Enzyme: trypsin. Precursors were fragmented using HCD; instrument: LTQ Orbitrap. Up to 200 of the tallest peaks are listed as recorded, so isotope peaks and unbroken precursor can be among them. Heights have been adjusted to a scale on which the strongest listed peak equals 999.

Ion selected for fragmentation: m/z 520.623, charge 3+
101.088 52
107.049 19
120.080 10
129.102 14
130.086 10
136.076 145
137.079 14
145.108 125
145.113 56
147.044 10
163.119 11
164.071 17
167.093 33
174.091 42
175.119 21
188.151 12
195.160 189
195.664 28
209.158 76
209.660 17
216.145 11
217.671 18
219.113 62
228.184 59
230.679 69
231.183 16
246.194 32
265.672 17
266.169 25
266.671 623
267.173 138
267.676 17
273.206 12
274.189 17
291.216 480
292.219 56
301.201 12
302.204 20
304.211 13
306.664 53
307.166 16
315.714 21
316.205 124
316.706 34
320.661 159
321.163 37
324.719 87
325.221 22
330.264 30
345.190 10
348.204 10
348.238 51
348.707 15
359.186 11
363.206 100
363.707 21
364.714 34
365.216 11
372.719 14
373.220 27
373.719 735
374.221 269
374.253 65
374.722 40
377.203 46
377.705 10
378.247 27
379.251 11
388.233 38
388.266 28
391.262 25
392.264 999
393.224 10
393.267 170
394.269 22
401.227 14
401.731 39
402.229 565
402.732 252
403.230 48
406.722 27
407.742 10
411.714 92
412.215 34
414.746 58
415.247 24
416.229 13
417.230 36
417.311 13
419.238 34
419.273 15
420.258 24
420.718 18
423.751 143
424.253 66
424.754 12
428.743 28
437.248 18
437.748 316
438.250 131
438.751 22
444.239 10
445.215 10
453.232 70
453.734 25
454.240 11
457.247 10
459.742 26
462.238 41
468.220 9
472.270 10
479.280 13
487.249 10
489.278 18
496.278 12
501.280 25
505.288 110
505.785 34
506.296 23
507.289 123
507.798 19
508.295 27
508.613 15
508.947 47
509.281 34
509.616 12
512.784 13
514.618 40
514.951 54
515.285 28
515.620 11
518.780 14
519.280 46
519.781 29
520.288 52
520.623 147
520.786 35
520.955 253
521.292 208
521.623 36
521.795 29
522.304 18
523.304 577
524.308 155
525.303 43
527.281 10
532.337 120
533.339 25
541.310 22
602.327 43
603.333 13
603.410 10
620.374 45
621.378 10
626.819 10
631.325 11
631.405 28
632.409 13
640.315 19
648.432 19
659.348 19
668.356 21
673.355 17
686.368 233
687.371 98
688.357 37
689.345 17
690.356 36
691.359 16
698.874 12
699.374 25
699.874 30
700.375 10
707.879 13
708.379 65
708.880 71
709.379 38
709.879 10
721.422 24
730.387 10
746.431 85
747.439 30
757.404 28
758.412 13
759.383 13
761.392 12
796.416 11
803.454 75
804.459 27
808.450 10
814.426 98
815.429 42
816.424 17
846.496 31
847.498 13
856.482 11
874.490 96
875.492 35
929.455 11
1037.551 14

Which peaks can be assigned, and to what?
291.22 is y1+ +K(itraq4); 392.26 is y2+ +T; 523.30 is y3+ +M; 686.37 is y4+ +Y; 757.40 is y5+ +A; 814.43 is y6+ +G; 929.46 is y7+ +D; 417.31 is b1+ +(itraq4)-K(itraq4); 209.16 is b1++; 532.34 is b2+ +D; 266.67 is b2++; 631.41 is b3+ +V; 316.21 is b3++; 746.43 is b4+ +D; 373.72 is b4++; 803.45 is b5+ +G; 402.23 is b5++; 874.49 is b6+ +A; 437.75 is b6++; 1037.55 is b7+ +Y; 273.21 is y1-H2O+; 274.19 is y1-NH3+; 374.25 is y2-H2O+; 668.36 is y4-H2O+; 796.42 is y6-H2O+; 364.71 is b4-H2O++; 393.22 is b5-H2O++; 856.48 is b6-H2O+; 428.74 is b6-H2O++; 603.41 is a3+; 846.50 is a6+; 514.62 is prec-H2O+++; 514.95 is prec-NH3+++; 520.62 is prec+++; 136.08 is imm(Y); 137.08 is imm(Y) isotope; 209.66 is b1++ isotope; 267.17 is b2++ isotope; 267.68 is b2++ 2nd isotope; 292.22 is y1+ isotope; 316.71 is b3++ isotope; 365.22 is b4-H2O++ isotope; 374.22 is b4++ isotope; 374.72 is b4++ 2nd isotope; 393.27 is y2+ isotope; 394.27 is y2+ 2nd isotope; 402.73 is b5++ isotope; 403.23 is b5++ 2nd isotope; 438.25 is b6++ isotope; 438.75 is b6++ 2nd isotope; 515.29 is prec-NH3+++ isotope; 515.62 is prec-NH3+++ 2nd isotope; 520.96 is prec+++ isotope; 521.29 is prec+++ 2nd isotope; 521.62 is prec+++ 3rd isotope; 524.31 is y3+ isotope; 533.34 is b2+ isotope; 632.41 is b3+ isotope; 687.37 is y4+ isotope; 747.44 is b4+ isotope; 758.41 is y5+ isotope; 804.46 is b5+ isotope; 815.43 is y6+ isotope; 847.50 is a6+ isotope; 875.49 is b6+ isotope

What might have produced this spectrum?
{"(itraq4)-K(itraq4)DVDGAYMTK(itraq4)": 0.99}

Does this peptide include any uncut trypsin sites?
Missed cleavage count: 1; located after K1.

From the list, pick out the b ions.
b1, b2, b3, b4, b5, b6 and b7.